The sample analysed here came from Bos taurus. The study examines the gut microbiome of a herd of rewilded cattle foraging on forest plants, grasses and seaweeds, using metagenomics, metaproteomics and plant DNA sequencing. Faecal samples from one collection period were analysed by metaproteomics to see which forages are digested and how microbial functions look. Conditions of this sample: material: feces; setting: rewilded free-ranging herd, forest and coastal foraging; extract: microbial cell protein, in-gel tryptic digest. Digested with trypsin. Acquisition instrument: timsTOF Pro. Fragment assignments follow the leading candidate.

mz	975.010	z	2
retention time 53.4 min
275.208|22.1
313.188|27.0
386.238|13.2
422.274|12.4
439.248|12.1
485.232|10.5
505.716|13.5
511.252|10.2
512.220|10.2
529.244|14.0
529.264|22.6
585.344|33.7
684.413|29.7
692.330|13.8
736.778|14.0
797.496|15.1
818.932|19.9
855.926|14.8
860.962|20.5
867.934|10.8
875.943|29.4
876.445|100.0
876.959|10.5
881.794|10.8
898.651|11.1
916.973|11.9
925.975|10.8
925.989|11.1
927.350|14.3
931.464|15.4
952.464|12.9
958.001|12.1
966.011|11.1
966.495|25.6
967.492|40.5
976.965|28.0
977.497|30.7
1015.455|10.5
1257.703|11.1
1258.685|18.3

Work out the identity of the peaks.
275.21 y2+ +KK | 422.27 y3+ +F | 585.34 y4+ +Y | 684.41 y5+ +V | 797.50 y6+ +I | 1257.70 y10+ | 818.93 y13++ +TDY | 875.94 y14++ +N | 313.19 b3+ +VVN | 529.26 b5+ +TD | 692.33 b6+ +Y | 916.97 y15-NH3++ | 511.25 b5-H2O+ | 966.01 precursor-H2O++ | 966.50 precursor-NH3++

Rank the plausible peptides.
VVNTDYNQFAIVYFKK (0.99)

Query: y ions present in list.
y2, y3, y4, y5, y6, y10, y13 and y14.